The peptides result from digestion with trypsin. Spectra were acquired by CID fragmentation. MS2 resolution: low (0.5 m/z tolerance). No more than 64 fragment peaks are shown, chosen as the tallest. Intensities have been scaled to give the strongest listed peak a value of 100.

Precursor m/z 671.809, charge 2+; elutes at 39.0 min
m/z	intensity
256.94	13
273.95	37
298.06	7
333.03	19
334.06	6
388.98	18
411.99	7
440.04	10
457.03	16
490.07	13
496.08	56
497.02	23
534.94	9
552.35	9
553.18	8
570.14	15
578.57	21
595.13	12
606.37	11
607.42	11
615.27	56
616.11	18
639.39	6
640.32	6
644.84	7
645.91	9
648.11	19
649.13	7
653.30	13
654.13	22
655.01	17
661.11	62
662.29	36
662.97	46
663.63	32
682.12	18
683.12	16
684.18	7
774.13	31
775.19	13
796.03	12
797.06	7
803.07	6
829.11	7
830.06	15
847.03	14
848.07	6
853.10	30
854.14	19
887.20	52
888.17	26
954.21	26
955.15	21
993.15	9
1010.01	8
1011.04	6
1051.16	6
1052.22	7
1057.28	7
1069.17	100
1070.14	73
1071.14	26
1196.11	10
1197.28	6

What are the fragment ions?
y2 333.03, y3 496.08, y4 595.13, y5 682.12, y7 853.10, y8 954.21, y9 1069.17, y10^2 615.27, b2 273.95, b3 388.98, b4 490.07, b6 661.11, y9-NH3 1052.22, b2-NH3 256.94, b8-H2O 829.11, b9-NH3 993.15, precursor-H2O^2 662.97, precursor-NH3^2 663.63, y3 iso1 497.02, y7 iso1 854.14, y9 iso1 1070.14

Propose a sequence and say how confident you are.
1) LC(cam)DTGNSVYWK 99%